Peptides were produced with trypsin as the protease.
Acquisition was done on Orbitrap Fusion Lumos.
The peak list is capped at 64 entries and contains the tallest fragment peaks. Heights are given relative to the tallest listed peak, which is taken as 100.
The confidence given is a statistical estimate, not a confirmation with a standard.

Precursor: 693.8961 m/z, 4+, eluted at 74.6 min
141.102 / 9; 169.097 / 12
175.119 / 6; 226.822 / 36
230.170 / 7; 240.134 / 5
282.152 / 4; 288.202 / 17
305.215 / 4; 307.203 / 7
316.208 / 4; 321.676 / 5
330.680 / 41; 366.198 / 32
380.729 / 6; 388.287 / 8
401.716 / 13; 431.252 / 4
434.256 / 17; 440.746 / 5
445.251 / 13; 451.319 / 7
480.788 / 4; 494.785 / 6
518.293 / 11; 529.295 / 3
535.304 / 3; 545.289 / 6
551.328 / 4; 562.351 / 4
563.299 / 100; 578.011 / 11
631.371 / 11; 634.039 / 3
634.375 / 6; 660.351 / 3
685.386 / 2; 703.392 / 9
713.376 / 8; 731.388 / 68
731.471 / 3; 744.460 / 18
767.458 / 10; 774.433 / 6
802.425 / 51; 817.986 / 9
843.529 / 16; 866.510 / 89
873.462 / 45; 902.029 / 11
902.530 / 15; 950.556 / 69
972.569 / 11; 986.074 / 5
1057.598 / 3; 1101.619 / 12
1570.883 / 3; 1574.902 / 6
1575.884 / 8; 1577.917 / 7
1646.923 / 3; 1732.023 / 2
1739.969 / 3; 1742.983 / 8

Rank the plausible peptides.
(+304.21)-EEPAAAPAPTK(+304.21)EEVLLTEIR
Certainty: 99%

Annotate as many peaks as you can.
m/z 175.119: y1 +R
m/z 288.202: y2 +I
m/z 518.293: y4 +TE
m/z 631.371: y5 +L
m/z 744.460: y6 +L
m/z 843.529: y7 +V
m/z 972.569: y8 +E
m/z 1101.619: y9 +E
m/z 767.458: y10^2+ +K(+304.21)
m/z 817.986: y11^2+ +T
m/z 1732.023: y12 +P
m/z 866.510: y12^2+
m/z 578.011: y12^3+
m/z 902.029: y13^2+ +A
m/z 950.556: y14^2+ +P
m/z 634.039: y14^3+
m/z 986.074: y15^2+ +A
m/z 434.256: b1 +(+304.21)-E
m/z 563.299: b2 +E
m/z 660.351: b3 +P
m/z 731.388: b4 +A
m/z 802.425: b5 +A
m/z 873.462: b6 +A
m/z 545.289: b2-H2O
m/z 713.376: b4-H2O
m/z 535.304: a2
m/z 703.392: a4
m/z 774.433: a5
m/z 141.102: int(PA-CO)
m/z 169.097: int(PA)
m/z 240.134: int(PAA)
m/z 562.351: int(K(+304.21)E)
m/z 305.215: intact tag
m/z 634.375: y14^3+ isotope
m/z 902.530: y13^2+ isotope

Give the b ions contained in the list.
b1, b2, b3, b4, b5 and b6.